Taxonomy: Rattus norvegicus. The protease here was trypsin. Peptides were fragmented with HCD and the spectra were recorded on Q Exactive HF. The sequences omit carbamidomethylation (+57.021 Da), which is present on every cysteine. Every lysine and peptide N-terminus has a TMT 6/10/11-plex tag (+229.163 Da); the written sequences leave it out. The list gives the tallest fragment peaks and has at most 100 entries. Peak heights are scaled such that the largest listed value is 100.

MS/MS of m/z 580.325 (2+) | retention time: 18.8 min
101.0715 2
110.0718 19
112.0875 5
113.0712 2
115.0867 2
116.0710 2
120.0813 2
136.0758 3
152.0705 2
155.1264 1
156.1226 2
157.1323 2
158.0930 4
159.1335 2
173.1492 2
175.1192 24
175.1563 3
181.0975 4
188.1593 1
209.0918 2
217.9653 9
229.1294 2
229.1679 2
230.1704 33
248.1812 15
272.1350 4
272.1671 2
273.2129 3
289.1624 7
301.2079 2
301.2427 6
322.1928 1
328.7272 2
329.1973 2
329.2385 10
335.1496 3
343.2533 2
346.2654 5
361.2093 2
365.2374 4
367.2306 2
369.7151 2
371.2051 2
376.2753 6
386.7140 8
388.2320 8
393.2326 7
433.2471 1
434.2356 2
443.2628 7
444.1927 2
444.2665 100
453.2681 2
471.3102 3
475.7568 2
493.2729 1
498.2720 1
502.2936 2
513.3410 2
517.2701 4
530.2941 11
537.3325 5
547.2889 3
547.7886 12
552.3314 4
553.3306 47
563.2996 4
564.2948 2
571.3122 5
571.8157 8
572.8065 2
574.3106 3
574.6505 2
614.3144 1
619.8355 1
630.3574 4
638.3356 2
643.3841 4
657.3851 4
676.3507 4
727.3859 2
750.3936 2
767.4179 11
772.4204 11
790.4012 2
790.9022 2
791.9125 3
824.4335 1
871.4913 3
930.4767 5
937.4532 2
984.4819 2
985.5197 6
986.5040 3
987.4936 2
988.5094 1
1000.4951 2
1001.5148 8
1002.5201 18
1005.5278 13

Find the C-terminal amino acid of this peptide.
Residue: arginine (R).

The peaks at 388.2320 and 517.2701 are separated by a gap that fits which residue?
Gap 129.0381: glutamate (E), residue mass 129.0426.

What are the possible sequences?
YHIEVNR (confidence 99%)

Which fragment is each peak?
intact tag = 230.1704, y1 = 175.1192, immonium H = 110.0718, y6 = 767.4179, b2 = 530.2941, b4 = 772.4204, b4^2 = 386.7140, precursor-NH3^2 = 571.8157, y3 = 388.2320, b1 = 393.2326, y2 = 289.1624, immonium R-NH3 = 112.0875, y2-NH3 = 272.1350, y4 = 517.2701, b3 = 643.3841, y1-NH3 = 158.0930, y5 = 630.3574, a1 = 365.2374, b5 = 871.4913, immonium Y = 136.0758, y3-NH3 = 371.2051, a2 = 502.2936, y6-NH3 = 750.3936, b6^2 = 493.2729

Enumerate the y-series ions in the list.
y1, y2, y3, y4, y5 and y6.

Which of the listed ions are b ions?
b1, b2, b3, b4, b5 and b6.

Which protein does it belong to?
116 kDa U5 small nuclear ribonucleoprotein component (Eftud2, F1LM66), residues 534 to 540.

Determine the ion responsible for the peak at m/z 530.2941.
Peak m/z 530.2941 -> b2: the first 2 residues (YH), charge 1+.